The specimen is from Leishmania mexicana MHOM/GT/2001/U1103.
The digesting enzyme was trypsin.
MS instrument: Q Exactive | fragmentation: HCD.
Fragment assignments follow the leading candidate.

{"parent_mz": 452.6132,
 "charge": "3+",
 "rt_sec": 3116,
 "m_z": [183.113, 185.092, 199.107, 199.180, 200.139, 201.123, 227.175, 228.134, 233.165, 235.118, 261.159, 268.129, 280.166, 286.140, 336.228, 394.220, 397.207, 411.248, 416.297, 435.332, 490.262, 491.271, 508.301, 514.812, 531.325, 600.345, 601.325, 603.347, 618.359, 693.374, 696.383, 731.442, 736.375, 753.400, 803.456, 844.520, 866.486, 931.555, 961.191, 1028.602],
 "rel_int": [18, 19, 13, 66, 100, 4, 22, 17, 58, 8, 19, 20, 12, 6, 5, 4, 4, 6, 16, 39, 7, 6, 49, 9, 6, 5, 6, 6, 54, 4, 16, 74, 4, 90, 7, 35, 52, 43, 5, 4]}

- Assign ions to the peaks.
  183.11: internal-SI-18 | 185.09: internal-PS | 199.11: internal-TP | 199.18: a2 | 200.14: y3-17^2+ | 201.12: internal-SI | 227.18: b2 | 268.13: internal-TPS-18 | 286.14: internal-TPS | 416.30: y3 | 514.81: y9^2+ | 531.33: y4 | 600.35: y5-18 | 601.33: y5-17 | 618.36: y5 | 731.44: y6 | 844.52: y7 | 931.56: y8 | 1028.60: y9

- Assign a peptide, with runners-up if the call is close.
  LITPSIISDRLK - 99%
Probable second peptide in the scan: NIFLIGSTPHVR, 3+, precursor 451.93. Ions: 228.13: b2 | 411.25: y3 | 508.30: y4 | 753.40: y7 | 866.49: y8